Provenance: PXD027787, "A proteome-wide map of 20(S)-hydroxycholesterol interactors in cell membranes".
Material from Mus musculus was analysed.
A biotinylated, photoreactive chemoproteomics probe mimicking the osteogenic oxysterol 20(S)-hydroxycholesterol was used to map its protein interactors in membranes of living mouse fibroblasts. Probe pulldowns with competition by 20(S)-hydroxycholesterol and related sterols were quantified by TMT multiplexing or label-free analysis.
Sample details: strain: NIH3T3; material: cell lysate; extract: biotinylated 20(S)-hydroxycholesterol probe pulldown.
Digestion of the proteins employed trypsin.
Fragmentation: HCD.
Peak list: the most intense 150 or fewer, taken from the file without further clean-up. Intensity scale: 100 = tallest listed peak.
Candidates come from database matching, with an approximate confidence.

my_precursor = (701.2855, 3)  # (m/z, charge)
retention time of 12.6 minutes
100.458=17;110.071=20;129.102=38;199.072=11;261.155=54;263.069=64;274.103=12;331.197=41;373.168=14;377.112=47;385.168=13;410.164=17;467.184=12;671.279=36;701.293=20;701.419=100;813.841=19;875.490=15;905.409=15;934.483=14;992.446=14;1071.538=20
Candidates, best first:
  M(+15.99)DNVTDGMETSHQTYDNK - fairly high
Calculated monoisotopic mass: 2100.8364 Da | Error: -0.8 ppm | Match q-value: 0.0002 | Protein: Collectin-12 (Colec12, Q8K4Q8) | Residues whose order the peaks leave open: M1-D2, T5-T10, H12-D16, N17-K18
Fragment matches: 110.071 immonium H | 129.102 y1-H2O | 199.072 b2-CH4SO | 261.155 y2 | 263.069 b2 | 274.103 TDG internal | 373.168 VTDG internal | 377.112 b3 | 813.841 y14²⁺ | 905.409 y7 | 992.446 y8